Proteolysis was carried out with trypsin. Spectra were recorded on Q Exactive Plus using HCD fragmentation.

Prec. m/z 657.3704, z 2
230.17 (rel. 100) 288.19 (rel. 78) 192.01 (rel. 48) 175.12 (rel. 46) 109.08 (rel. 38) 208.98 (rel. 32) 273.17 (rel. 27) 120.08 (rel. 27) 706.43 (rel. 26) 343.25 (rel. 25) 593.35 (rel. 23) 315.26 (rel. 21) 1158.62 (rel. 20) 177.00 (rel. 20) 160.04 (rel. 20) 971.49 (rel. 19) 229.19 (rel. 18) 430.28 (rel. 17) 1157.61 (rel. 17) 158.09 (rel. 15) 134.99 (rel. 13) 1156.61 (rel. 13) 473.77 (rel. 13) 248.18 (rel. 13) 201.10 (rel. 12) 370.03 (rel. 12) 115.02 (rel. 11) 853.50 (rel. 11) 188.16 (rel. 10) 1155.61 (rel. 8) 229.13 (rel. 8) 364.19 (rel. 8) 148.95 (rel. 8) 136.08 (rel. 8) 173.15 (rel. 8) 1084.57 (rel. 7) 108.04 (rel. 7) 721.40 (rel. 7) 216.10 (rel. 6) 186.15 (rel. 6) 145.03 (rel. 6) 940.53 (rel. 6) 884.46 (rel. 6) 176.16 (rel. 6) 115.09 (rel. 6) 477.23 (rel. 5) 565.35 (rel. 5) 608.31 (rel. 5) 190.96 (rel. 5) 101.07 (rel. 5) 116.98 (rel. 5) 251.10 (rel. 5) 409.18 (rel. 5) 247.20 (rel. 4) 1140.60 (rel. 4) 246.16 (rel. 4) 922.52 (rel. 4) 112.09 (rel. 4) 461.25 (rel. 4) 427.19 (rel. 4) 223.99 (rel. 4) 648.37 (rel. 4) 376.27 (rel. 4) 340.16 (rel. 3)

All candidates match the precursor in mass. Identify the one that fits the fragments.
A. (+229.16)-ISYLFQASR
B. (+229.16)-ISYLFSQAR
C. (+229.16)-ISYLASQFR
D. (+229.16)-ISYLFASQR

Select B ((+229.16)-ISYLFSQAR). b and y ions matched to peaks: 11 for A, 13 for B, 9 for C and 11 for D.

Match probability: 99%
Fragment matches: 230.17 is tag ion, 175.12 is y1, 120.08 is Imm-F, 706.43 is b4, 343.25 is b1, 593.35 is b3, 315.26 is a1, 971.49 is y8, 430.28 is b2, 158.09 is y1-NH3, 853.50 is b5, 229.13 is y2-NH3, 364.19 is int. SYL, 136.08 is Imm-Y, 721.40 is y6, 940.53 is b6, 884.46 is y7, 565.35 is a3, 608.31 is y5, 101.07 is Imm-Q, 246.16 is y2, 922.52 is b6-H2O, 112.09 is Imm-R-NH3, 461.25 is y4, 648.37 is p-H2O^2